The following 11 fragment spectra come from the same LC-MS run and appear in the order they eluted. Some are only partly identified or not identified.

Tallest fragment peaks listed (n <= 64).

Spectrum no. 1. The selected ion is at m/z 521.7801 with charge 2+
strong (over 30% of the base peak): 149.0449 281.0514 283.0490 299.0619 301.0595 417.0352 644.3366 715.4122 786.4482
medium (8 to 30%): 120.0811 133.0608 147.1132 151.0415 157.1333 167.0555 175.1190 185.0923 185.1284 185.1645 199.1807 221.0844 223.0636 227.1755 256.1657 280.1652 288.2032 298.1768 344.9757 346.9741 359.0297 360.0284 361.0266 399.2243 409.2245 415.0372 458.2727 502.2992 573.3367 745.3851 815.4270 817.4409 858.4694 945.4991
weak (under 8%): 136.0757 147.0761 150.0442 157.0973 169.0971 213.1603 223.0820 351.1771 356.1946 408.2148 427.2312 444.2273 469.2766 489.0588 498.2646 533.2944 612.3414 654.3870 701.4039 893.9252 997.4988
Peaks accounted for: 175.1190 = y(1), 288.2032 = y(2), 644.3366 = y(6), 745.3851 = y(7), 858.4694 = y(8), 945.4991 = y(9), 185.0923 = b(2), 298.1768 = b(3), 399.2243 = b(4), 280.1652 = b(3)-18, 157.0973 = a(2)
ID: PSLTPSGDLR (high, 90%)
Precursor mass error: +0.2 ppm
Backbone bonds with an ion: 6 of 9
Residues the ladder does not order: P5-D8

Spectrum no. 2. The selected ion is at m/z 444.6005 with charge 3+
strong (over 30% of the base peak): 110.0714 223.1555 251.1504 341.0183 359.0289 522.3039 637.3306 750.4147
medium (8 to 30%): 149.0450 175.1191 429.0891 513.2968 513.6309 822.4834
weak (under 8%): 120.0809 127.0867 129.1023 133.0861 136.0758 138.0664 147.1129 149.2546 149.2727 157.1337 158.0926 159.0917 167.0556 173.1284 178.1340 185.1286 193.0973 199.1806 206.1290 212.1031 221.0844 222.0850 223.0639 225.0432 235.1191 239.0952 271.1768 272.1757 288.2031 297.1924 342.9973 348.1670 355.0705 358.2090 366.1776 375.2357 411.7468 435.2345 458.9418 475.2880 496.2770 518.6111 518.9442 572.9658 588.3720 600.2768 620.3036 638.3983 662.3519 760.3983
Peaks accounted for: 147.1129 = y(1), 475.2880 = y(4), 588.3720 = y(5), 822.4834 = y(7), 411.7468 = y(7)^2, 185.1286 = b(2), 129.1023 = y(1)-18, 157.1337 = a(2), 110.0714 = Imm-H
ID: ALGPGIPHIINTK picked at isotope +1 (low, 45%)

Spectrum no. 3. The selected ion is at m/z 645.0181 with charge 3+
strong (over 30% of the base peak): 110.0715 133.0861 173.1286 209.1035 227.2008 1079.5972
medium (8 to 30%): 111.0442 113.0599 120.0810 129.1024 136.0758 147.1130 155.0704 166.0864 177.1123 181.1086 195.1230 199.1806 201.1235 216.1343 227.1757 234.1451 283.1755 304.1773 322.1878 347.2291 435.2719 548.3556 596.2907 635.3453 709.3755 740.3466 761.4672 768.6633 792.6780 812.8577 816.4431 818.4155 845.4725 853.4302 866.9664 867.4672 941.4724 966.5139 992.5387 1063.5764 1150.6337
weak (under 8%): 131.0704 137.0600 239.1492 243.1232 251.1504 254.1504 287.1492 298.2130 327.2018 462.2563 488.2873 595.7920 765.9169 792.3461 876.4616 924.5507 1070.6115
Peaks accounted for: 147.1130 = y(1), 818.4155 = y(7), 709.3755 = y(13)^2, 765.9169 = y(14)^2, 816.4431 = y(15)^2, 866.9664 = y(16)^2, 201.1235 = b(2), 129.1024 = y(1)-18, 173.1286 = a(2), 110.0715 = Imm-H, 867.4672 = y(16)^2 13C
ID: SLTTLGVEVSKPPPQHDK (high, 90%)
Precursor mass error: +0.4 ppm
Backbone bonds with an ion: 6 of 17
Specificity: one end was not made by the enzyme
Residues the ladder does not order: S1-L2, G6-K11, P12-D17

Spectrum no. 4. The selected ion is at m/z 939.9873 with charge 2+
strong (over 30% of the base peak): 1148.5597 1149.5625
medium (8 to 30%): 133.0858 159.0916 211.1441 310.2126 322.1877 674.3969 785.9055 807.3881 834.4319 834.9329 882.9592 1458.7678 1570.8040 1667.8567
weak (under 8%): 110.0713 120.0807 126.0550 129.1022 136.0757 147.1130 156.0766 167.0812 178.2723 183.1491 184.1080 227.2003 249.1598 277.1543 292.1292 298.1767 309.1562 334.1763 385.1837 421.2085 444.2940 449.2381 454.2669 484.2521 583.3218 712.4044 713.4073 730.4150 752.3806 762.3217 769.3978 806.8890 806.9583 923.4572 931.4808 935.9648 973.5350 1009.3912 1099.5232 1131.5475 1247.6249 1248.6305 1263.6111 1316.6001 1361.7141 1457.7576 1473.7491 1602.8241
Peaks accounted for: 322.1877 = y(2), 1148.5597 = y(10), 1247.6249 = y(11), 1457.7576 = y(13), 277.1543 = b(2), 334.1763 = b(3), 421.2085 = b(4), 730.4150 = b(7), 712.4044 = b(7)-18, 249.1598 = a(2), 298.1767 = int(SPL), 310.2126 = int(PLV), 120.0807 = Imm-F, 136.0757 = Imm-Y, 713.4073 = b(7)-18 13C, 1149.5625 = y(10) 13C, 1248.6305 = y(11) 13C, 1458.7678 = y(13) 13C
ID: LYGSPLVPSTESPLDFR picked at isotope +1 (high, 90%)
Backbone bonds with an ion: 6 of 16
Residues the ladder does not order: L1-Y2, P5-L6, P8-D15, F16-R17

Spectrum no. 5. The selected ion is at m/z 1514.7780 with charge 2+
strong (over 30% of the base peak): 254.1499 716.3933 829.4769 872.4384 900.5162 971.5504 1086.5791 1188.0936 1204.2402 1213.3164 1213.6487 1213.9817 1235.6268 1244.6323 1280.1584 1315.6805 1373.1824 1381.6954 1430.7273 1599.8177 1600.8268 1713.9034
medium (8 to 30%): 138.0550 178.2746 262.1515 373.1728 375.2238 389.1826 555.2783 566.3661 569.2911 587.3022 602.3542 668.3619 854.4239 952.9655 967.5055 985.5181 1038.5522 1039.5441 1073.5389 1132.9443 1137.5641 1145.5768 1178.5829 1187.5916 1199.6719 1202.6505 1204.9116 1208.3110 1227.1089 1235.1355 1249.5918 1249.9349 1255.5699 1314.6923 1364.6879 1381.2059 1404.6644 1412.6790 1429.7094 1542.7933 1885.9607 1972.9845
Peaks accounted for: 375.2238 = y(3), 602.3542 = y(5), 716.3933 = y(6), 829.4769 = y(7), 900.5162 = y(8), 971.5504 = y(9), 1086.5791 = y(10), 1199.6719 = y(11), 1314.6923 = y(12), 1429.7094 = y(13), 1542.7933 = y(14), 1599.8177 = y(15), 587.3022 = b(6), 872.4384 = b(9), 985.5181 = b(10), 1412.6790 = y(13)-17, 569.2911 = b(6)-18, 668.3619 = b(7)-18, 854.4239 = b(9)-18, 967.5055 = b(10)-18, 1038.5522 = b(11)-18, 373.1728 = int(LSGD), 1600.8268 = y(15) 13C
ID: LTLSGDVGELASGDLGLDDLDAALNNLEVK picked at isotope +1 (very high, 99%)
Backbone bonds with an ion: 15 of 29
Residues the ladder does not order: L1-D6, V7-E9, A11-L15, N26-L27, E28-K30

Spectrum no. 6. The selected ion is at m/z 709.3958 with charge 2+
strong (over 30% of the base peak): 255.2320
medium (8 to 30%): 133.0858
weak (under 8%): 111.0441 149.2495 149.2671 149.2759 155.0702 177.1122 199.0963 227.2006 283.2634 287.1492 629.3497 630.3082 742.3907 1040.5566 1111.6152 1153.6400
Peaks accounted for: 742.3907 = b(6), 1040.5566 = b(9), 1153.6400 = b(10)
ID: SYLHQILQGIVF (moderate, 75%)

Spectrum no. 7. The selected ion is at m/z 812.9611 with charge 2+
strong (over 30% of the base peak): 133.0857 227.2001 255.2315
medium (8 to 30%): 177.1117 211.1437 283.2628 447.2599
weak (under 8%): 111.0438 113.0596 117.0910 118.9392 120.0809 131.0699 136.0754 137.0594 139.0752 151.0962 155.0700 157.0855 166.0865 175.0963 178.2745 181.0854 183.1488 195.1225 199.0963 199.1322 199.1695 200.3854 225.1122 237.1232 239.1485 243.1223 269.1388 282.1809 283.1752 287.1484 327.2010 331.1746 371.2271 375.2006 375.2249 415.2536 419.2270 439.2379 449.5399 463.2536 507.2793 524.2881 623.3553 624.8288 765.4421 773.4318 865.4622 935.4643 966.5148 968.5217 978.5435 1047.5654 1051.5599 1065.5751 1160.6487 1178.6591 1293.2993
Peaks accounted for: 166.0865 = y(1), 237.1232 = y(2), 447.2599 = y(4), 211.1437 = b(2), 623.3553 = b(6), 865.4622 = b(8), 978.5435 = b(9), 1065.5751 = b(10), 1178.6591 = b(11), 1047.5654 = b(10)-18, 1160.6487 = b(11)-18, 183.1488 = a(2), 120.0809 = Imm-F
ID: LPPLMAQNLSIPLAF (high, 90%)
Precursor mass error: +1.1 ppm
Backbone bonds with an ion: 8 of 14
Specificity: one end was not made by the enzyme
Residues the ladder does not order: L1-P2, P3-A6, Q7-N8, P12-L13

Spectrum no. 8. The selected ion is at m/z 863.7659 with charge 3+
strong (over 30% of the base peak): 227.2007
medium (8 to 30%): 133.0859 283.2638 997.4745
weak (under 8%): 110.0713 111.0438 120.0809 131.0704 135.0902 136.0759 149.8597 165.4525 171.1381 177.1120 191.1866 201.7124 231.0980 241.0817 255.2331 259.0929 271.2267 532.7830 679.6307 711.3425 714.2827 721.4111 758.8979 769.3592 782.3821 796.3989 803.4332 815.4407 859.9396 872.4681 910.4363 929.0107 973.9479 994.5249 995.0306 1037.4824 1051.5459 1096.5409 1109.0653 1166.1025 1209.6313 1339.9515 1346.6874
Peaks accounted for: 711.3425 = y(7), 782.3821 = y(8), 910.4363 = y(9), 997.4745 = y(10), 1096.5409 = y(11), 1209.6313 = y(12), 1346.6874 = y(13), 758.8979 = y(15)^2, 815.4407 = y(16)^2, 872.4681 = y(17)^2, 929.0107 = y(18)^2, 994.5249 = y(19)^2, 1051.5459 = y(20)^2, 1109.0653 = y(21)^2, 259.0929 = b(2), 241.0817 = b(2)-18, 714.2827 = b(6)-18, 231.0980 = a(2), 110.0713 = Imm-H, 136.0759 = Imm-Y, 995.0306 = y(19)^2 13C
ID: EELDNMLNLAVHLVSQASGTGAYR picked at isotope +1 (very high, 99%)
Backbone bonds with an ion: 15 of 23
Residues the ladder does not order: A10-V11, S18-R24

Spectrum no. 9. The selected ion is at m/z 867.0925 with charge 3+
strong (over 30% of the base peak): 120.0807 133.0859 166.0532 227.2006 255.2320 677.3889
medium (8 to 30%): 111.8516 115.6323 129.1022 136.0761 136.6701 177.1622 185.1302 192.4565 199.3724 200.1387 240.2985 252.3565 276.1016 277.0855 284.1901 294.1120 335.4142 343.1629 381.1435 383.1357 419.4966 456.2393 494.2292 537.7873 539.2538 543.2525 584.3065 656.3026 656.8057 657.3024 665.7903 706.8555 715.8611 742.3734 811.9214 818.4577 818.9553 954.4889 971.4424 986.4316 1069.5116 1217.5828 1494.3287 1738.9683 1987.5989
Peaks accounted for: 166.0532 = y(1), 294.1120 = y(2), 381.1435 = y(3), 494.2292 = y(4), 343.1629 = b(3), 456.2393 = b(4), 584.3065 = b(5), 954.4889 = b(8), 1069.5116 = b(9), 276.1016 = y(2)-18, 277.0855 = y(2)-17, 120.0807 = Imm-F, 136.0761 = Imm-Y
ID: LDNLQQEIDFLTALYQAELSQM[Oxidation] (high, 90%)
Precursor mass error: +1.3 ppm
Backbone bonds with an ion: 9 of 21
Specificity: one end was not made by the enzyme
Residues the ladder does not order: L1-N3, Q6-I8, F10-E18

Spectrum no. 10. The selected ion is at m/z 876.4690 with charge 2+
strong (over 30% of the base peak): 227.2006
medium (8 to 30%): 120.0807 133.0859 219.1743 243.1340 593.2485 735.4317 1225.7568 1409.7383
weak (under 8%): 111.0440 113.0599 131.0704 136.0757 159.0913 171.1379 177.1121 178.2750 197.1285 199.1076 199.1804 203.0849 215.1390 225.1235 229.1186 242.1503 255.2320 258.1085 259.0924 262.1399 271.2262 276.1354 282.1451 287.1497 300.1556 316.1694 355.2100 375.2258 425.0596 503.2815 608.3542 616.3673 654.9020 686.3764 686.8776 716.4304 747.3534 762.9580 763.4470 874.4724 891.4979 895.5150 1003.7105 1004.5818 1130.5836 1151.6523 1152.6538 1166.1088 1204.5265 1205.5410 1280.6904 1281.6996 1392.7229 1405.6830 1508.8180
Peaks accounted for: 262.1399 = y(2), 375.2258 = y(3), 503.2815 = y(4), 616.3673 = y(5), 763.4470 = y(6), 891.4979 = y(7), 1004.5818 = y(8), 1151.6523 = y(9), 1280.6904 = y(10), 1409.7383 = y(11), 1508.8180 = y(12), 243.1340 = b(2), 747.3534 = b(6), 874.4724 = y(7)-17, 1392.7229 = y(11)-17, 225.1235 = b(2)-18, 215.1390 = a(2), 120.0807 = Imm-F, 1152.6538 = y(9) 13C, 1281.6996 = y(10) 13C
ID: ELVEEFLQFLQLDK picked at isotope +1 (very high, 99%)
Backbone bonds with an ion: 11 of 13
Residues the ladder does not order: E1-L2, D13-K14

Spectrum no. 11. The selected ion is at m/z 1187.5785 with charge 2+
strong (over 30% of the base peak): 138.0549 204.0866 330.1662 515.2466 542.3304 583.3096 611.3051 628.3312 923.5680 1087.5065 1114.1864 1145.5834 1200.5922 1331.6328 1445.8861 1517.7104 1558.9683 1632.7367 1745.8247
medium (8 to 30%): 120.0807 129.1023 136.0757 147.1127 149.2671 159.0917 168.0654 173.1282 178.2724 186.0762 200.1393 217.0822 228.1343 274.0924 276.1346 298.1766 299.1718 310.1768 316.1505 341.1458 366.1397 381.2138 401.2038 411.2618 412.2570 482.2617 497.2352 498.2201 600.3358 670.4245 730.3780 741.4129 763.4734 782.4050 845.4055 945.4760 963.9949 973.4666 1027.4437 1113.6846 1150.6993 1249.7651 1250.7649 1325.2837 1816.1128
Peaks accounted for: 147.1127 = y(1), 310.1768 = y(2), 381.2138 = y(3), 482.2617 = y(4), 583.3096 = y(5), 730.3780 = y(6), 845.4055 = y(7), 973.4666 = y(8), 1087.5065 = y(9), 1200.5922 = y(10), 1331.6328 = y(11), 1517.7104 = y(12), 1632.7367 = y(13), 1745.8247 = y(14), 217.0822 = b(2), 330.1662 = b(3), 401.2038 = b(4), 515.2466 = b(5), 628.3312 = b(6), 741.4129 = b(7), 129.1023 = y(1)-18, 497.2352 = b(5)-18, 498.2201 = b(5)-17, 611.3051 = b(6)-17, 600.3358 = a(6), 200.1393 = int(NI-28), 228.1343 = int(NI), 299.1718 = int(IAN), 412.2570 = int(IANI), 120.0807 = Imm-F, 136.0757 = Imm-Y, 159.0917 = Imm-W
ID: TDIANILDWMLNQDFTTAYK picked at isotope +1 (very high, 99%)
Backbone bonds with an ion: 18 of 19
Residues the ladder does not order: T1-D2

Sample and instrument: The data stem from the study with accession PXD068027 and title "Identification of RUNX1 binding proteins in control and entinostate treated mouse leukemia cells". The sample material stems from Mus musculus. Recorded for this sample: strain: CM+ leukemia cells (Cbfb+/56M, Mx1-Cre+), mixed C57BL/6;129S background; material: leukemia cells, nuclear lysate; health: acute myeloid leukemia; treatment: vehicle (DMSO); time: 24 h; extract: anti-RUNX1 immunoprecipitation. Protein cleavage by trypsin. How were the spectra acquired? On Orbitrap Fusion Lumos, using HCD.